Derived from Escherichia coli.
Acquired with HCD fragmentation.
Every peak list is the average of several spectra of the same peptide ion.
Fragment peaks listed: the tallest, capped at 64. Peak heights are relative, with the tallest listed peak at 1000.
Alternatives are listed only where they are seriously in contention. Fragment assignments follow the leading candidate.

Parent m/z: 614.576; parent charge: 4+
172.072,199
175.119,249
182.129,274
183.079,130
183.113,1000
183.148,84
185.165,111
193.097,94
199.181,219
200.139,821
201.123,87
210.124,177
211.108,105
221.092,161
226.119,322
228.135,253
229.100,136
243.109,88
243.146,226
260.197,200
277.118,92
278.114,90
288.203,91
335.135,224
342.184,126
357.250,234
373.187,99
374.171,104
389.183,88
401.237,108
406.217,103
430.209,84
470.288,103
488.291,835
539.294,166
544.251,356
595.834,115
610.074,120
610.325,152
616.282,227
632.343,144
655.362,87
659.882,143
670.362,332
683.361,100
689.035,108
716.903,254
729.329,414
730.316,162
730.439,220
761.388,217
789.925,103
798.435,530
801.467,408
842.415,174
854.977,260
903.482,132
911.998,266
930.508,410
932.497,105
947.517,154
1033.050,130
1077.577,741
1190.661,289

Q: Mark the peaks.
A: 172.072 GN internal | 193.097 YG-CO internal | 200.139 a2 | 210.124 b2-H2O | 211.108 b2-NH3 | 221.092 YG internal | 228.135 b2 | 229.100 PM internal | 243.109 GNA internal | 243.146 NK internal | 260.197 y2 | 277.118 FE internal | 278.114 YN internal | 335.135 YGN internal | 342.184 PML internal | 373.187 b3-H2O | 374.171 b3-NH3 | 401.237 y7^2 | 430.209 b4-H2O | 488.291 y4 | 539.294 y9^2 | 544.251 b5-H2O | 595.834 y10^2 | 610.074 parent-H2O^4 | 610.325 parent-NH3^4 | 659.882 y11^2 | 716.903 y12^2 | 729.329 b7-H2O | 730.316 b7-NH3 | 789.925 y13-NH3^2 | 798.435 y13^2 | 801.467 y7 | 842.415 b8-H2O | 854.977 y14^2 | 903.482 y15-NH3^2 | 911.998 y15^2 | 930.508 y8 | 947.517 y16^2 | 1077.577 y9 | 1190.661 y10

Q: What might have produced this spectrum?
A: QVYGNANLYNKIFEANKPMLK
ID confidence: 0.99

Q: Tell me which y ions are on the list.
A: y2, y4, y7, y8, y9, y10, y11, y12, y13, y14, y15 and y16.

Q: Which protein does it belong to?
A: Potassium binding protein Kbp (kbp, P0ADE6), residues 113 to 133.